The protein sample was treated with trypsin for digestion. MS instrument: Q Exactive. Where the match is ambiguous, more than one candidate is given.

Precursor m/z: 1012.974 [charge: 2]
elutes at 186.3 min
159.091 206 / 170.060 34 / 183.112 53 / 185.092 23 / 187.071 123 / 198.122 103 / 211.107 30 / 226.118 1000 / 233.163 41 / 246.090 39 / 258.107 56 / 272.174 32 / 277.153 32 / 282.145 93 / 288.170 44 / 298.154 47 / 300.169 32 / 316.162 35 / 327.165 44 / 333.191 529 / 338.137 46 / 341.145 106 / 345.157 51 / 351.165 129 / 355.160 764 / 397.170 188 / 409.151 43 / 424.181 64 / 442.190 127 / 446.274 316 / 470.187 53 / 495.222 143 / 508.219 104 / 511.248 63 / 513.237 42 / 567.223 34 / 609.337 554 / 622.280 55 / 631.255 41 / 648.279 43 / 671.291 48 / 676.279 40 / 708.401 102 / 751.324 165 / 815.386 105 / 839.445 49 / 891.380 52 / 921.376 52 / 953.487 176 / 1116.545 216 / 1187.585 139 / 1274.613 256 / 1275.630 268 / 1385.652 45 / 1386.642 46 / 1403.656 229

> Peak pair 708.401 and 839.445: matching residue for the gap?
Gap 131.044: methionine (M), residue mass 131.040.

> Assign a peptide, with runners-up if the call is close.
1) (pyro)-QVADPQESAYNMVYLWK - 99%

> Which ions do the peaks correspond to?
y(2) +WK = 333.191, y(3) +L = 446.274, y(4) +Y = 609.337, y(5) +V = 708.401, y(6) +M = 839.445, y(7) +N = 953.487, y(8) +Y = 1116.545, y(9) +A = 1187.585, y(10) +S = 1274.613, y(11) +E = 1403.656, b(2) +(pyro)-QV = 211.107, b(3) +A = 282.145, b(4) +D = 397.170, b(6) +PQ = 622.280, b(7) +E = 751.324, y(2)-17 = 316.162, y(11)-18 = 1385.652, y(11)-17 = 1386.642, b(9)-18 = 891.380, a(2) = 183.112, int. AD = 187.071, int. PQ-28 = 198.122, int. PQ = 226.118, int. NM = 246.090, int. QE = 258.107, int. LW-28 = 272.174, int. YL = 277.153, int. LW = 300.169, int. DPQ = 341.145, int. NMV = 345.157, int. PQE = 355.160, int. YNM = 409.151, int. PQES = 442.190, int. DPQE = 470.187, int. YNMV = 508.219, imm(W) = 159.091

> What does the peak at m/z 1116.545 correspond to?
The peak at m/z 1116.545 comes from y(8), that is, the last 8 residues (YNMVYLWK), charge 1+.